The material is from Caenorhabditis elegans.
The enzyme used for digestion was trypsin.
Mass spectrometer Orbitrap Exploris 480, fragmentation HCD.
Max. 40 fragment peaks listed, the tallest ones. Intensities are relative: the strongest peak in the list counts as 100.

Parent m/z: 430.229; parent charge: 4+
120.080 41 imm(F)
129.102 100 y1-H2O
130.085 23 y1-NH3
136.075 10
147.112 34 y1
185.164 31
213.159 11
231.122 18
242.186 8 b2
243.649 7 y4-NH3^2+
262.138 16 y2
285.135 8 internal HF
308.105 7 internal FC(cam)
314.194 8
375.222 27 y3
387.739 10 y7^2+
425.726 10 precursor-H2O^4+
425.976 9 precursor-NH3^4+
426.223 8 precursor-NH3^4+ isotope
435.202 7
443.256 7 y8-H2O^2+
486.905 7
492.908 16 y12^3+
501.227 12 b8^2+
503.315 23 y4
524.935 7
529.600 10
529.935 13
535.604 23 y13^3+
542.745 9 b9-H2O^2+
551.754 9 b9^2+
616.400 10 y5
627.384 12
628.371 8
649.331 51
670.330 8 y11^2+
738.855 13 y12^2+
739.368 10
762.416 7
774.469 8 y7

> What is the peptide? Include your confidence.
  IKHFC(cam)EEGTIKLDK: 99%

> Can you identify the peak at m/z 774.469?
m/z 774.469 corresponds to y7, i.e. the last 7 residues (GTIKLDK), charge 1+.

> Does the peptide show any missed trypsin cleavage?
2, namely after K2 and K11.

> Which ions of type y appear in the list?
y1, y2, y3, y4, y5, y7, y11, y12 and y13.